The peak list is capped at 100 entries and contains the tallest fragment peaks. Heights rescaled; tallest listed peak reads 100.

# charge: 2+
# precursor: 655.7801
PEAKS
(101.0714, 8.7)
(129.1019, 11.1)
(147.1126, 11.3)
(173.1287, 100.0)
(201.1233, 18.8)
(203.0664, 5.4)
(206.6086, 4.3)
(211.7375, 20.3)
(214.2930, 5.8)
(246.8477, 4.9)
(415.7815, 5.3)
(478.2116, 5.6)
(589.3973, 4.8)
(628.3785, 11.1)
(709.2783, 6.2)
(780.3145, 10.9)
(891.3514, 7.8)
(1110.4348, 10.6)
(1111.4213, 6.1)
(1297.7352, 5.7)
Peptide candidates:
1. SLSDQAC(cam)AESDK | 0.90
Chemical formula: C50H83N15O24S; Calculated mass: 1309.5456 Da; Error: +0.0 ppm; Explained intensity: 74%; Backbone bonds with an ion: 5 of 11; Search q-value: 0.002; Precursor neutral mass: 1309.546 Da; Order not fixed by the main ion series: S1-L2, S3-Q5, C7-A8, E9-D11
Peaks accounted for: 101.0714 -> imm Q, 129.1019 -> y1-H2O, 147.1126 -> y1, 173.1287 -> a2, 201.1233 -> b2, 203.0664 -> int(SD), 478.2116 -> y4, 709.2783 -> y6, 780.3145 -> y7, 891.3514 -> y8-NH3, 1110.4348 -> y10

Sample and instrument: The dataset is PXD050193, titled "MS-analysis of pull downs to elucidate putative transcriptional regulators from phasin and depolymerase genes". The biological material was derived from Cupriavidus necator H16. Promoter pull-down assays with crude protein extracts of a Ralstonia eutropha (Cupriavidus necator) H16-derived PHA copolymer-producing strain were used to find putative transcriptional regulators of the phasin gene phaP1 and the depolymerase genes phaZ3 and phaZ5. Extracts came from the growth phase (24 h, basal PHA) and the PHA-accumulation phase (72 h) on canola oil. Biotinylated promoter DNA on streptavidin magnetic beads pulled down proteins from French-press lysates. Eluates were separated by SDS-PAGE, then in-gel reduced, alkylated and trypsin-digested, and desalted on C18 StageTips. Analysis used a 50 cm C18 nanoLC column on a Q Exactive HF, DDA top10 HCD. Sample conditions: strain: Re2058/pCB113 (derived from H16); material: promoter pull-down eluate from crude protein extract; medium: mineral salts medium with canola oil and urea; treatment: promoter DNA pull-down. Proteins were cut into peptides with trypsin. MS/MS acquired on Q Exactive HF. Charge deconvolution was applied to those fragments whose charge was readable.